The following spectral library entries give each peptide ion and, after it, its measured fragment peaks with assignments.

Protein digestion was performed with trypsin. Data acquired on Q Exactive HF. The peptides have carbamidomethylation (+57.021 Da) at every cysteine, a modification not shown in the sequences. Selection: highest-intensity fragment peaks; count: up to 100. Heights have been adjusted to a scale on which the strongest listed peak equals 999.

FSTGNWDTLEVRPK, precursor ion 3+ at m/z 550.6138
120.081	999	imm. F
129.102	214	y1-H2O
130.065	76	?
130.086	24	y1-NH3
131.080	23	?
136.075	158	?
138.352	19	?
143.118	150	?
145.098	18	?
147.112	121	y1
157.134	82	?
158.092	22	?
159.076	58	?
159.091	144	imm. W
162.091	81	?
171.113	106	?
173.128	19	?
175.119	34	?
177.103	19	?
185.164	21	?
187.144	174	?
189.086	21	?
189.103	31	?
198.123	22	?
199.181	26	?
200.139	58	?
201.123	23	?
207.113	250	a2
213.162	19	?
214.119	18	?
215.139	94	?
217.099	24	b2-H2O
219.148	54	?
226.118	137	?
228.134	26	?
232.139	22	?
235.107	99	b2
237.123	31	?
239.095	22	?
244.164	82	y2
273.117	24	internal-TGN
280.110	26	?
333.180	144	?
339.200	21	?
341.180	23	?
341.220	26	?
373.712	85	?
378.197	29	?
400.266	68	y3
429.237	65	?
432.259	104	?
434.224	195	?
449.718	26	?
458.233	153	?
472.755	22	?
486.252	71	?
499.336	157	y4
513.277	18	?
544.627	18	?
547.308	149	?
572.307	28	y9^2+
577.269	55	?
595.317	139	?
605.325	65	?
610.371	19	y5-H2O
611.341	19	y5-NH3
628.378	238	y5
649.329	20	y11-NH3^2+
657.842	67	y11^2+
660.387	60	?
661.329	181	?
690.348	79	?
696.364	94	?
699.358	19	y12-H2O^2+
708.370	108	y12^2+
717.422	111	?
718.414	101	?
734.366	23	?
741.467	113	y6
742.461	30	?
742.899	20	?
743.369	22	b13-H2O^2+
751.882	84	y13^2+
774.415	85	?
831.433	94	?
832.454	171	?
841.402	20	?
842.514	160	y7
857.473	30	?
888.470	23	?
915.460	56	?
931.520	33	?
936.466	56	?
957.537	177	y8
989.498	64	?
1102.583	19	?
1143.612	19	y9
1144.610	22	y9 13C
Match confidence: 0.99

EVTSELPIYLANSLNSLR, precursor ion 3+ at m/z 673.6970
140.001	51	?
143.118	70	?
147.113	179	?
157.134	57	?
171.114	55	?
173.129	62	?
175.119	187	y1
183.113	84	?
183.150	186	?
185.165	269	?
188.076	60	?
199.072	56	?
199.179	91	?
201.123	410	a2
211.145	103	?
213.162	66	?
215.139	75	?
217.082	97	?
219.079	90	?
227.175	58	?
228.133	53	?
229.119	77	b2
229.154	104	?
233.096	329	?
243.133	65	?
246.090	54	?
260.196	77	?
261.090	932	?
277.155	51	?
312.155	87	b3-H2O
318.127	54	internal-TSE
330.161	57	b3
332.163	248	?
374.170	328	?
456.191	52	?
470.333	380	?
489.277	197	y4
558.337	91	?
602.359	104	y5
617.407	59	?
641.312	57	b6-H2O
659.322	68	b6
671.410	54	?
688.432	79	?
689.397	190	y6
715.920	59	?
759.369	179	?
773.433	169	?
786.407	55	y7-NH3
803.433	524	y7
830.947	90	?
857.449	205	y8-NH3
869.459	63	b8
874.489	999	y8
887.494	60	?
887.981	73	?
890.469	64	?
970.523	57	y9-NH3
973.565	239	?
987.541	96	y9
988.573	71	?
1032.514	57	b9
1086.647	239	?
1150.606	181	y10
1360.745	66	y12
Match confidence: 0.99

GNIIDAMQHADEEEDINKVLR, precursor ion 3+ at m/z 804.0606
171.113	35	?
172.072	500	b2
173.128	95	?
175.119	179	y1
178.053	36	?
183.113	30	?
185.166	48	internal-VL-CO
199.181	317	internal-II-CO
200.140	59	internal-NI-CO
201.124	140	internal-ID-CO
204.089	36	?
213.159	31	internal-VL
226.154	36	?
227.176	287	internal-II
228.135	102	internal-NI
229.118	62	internal-ID
240.134	106	?
242.150	30	?
244.165	48	?
257.161	178	a3
272.171	38	?
285.156	597	b3
288.204	140	y2
298.211	97	?
300.157	50	internal-IDA
326.245	46	?
331.210	35	?
341.220	59	internal-NII
342.204	31	internal-IID
348.156	48	?
353.218	168	?
366.165	35	?
387.271	62	y3
583.235	45	?
622.838	32	y10^2+
629.411	113	y5
671.983	47	?
673.361	50	?
703.381	121	?
709.683	43	?
719.366	34	?
742.501	112	y6
743.375	48	?
747.383	108	?
748.362	44	?
751.350	37	?
772.397	36	?
784.388	289	y13^2+
788.419	199	?
795.424	57	?
795.915	104	?
798.407	101	?
798.728	42	?
799.074	35	?
802.443	45	?
832.434	37	?
839.916	159	y14-NH3^2+
840.405	95	?
848.413	39	y14^2+
857.527	55	y7
873.465	44	?
882.428	44	?
904.934	39	y15-H2O^2+
913.941	129	y15^2+
914.432	173	?
920.779	40	?
926.431	39	?
940.958	44	y16-NH3^2+
941.447	43	?
944.465	40	?
949.457	260	y16^2+
961.484	43	?
962.448	47	b9-H2O
971.482	110	?
976.548	39	?
986.566	112	y8
997.974	140	y17-H2O^2+
1001.493	48	?
1006.975	999	y17^2+
1019.512	49	?
1030.562	177	?
1041.516	41	?
1054.512	41	y18-H2O^2+
1063.515	451	y18^2+
1069.012	56	?
1082.539	110	?
1089.549	44	?
1091.537	59	?
1092.571	115	?
1115.625	52	y9
1120.063	99	y19^2+
1129.622	123	?
1159.573	53	?
1230.609	60	?
1244.639	41	y10
1282.607	98	?
1359.677	171	y11
1414.706	41	?
1430.724	158	y12
1568.807	54	?
Match confidence: 0.99

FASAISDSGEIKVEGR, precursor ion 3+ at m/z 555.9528
120.081	999	imm. F
121.598	10	?
129.102	74	?
130.086	12	?
131.082	67	internal-AS-CO
133.044	11	?
136.076	148	?
147.112	18	?
157.134	56	internal-AI-CO
159.077	97	internal-AS
173.128	74	internal-IS-CO
175.119	41	y1
183.113	11	internal-IS-H2O
185.093	11	?
185.129	19	internal-AI
189.087	19	?
191.118	489	a2
201.123	129	internal-IS
203.066	16	internal-SD
212.103	62	internal-ASA-H2O
215.137	13	internal-EI-CO
219.113	311	b2
227.139	14	?
229.117	12	internal-VE
230.114	15	internal-ASA
232.140	136	y2
243.134	13	internal-EI
256.164	11	?
272.160	46	internal-SAI
274.104	17	internal-SGE
283.144	104	?
284.160	53	?
288.133	88	b3-H2O
296.199	31	?
306.145	75	b3
315.203	12	?
331.177	15	?
359.172	54	b4-H2O
361.183	86	y3
364.164	21	?
377.182	20	b4
437.148	15	?
444.251	19	y8^2+
456.219	11	?
460.253	118	y4
462.265	12	?
476.164	39	?
487.766	202	y9^2+
490.271	11	?
511.233	15	?
523.263	17	?
545.280	92	y10^2+
550.297	13	?
579.790	41	y11-H2O^2+
583.271	14	?
588.346	149	y5
588.796	502	y11^2+
610.293	44	?
636.826	16	y12-NH3^2+
640.273	35	?
645.338	290	y12^2+
657.444	11	?
679.345	12	?
680.344	15	?
680.856	95	y13^2+
701.427	118	y6
711.339	42	?
715.366	35	y14-H2O^2+
724.373	332	y14^2+
728.466	17	?
729.358	14	?
750.881	17	y15-H2O^2+
759.886	53	y15^2+
760.395	65	?
762.352	11	?
798.371	146	?
800.305	86	?
808.373	18	?
809.384	37	?
830.463	41	?
887.497	100	y8
911.465	71	?
922.469	21	?
947.374	15	?
974.523	148	y9
998.492	44	?
1089.555	109	y10
1158.573	13	y11-H2O
1176.585	251	y11
1289.652	16	?
Match confidence: 0.99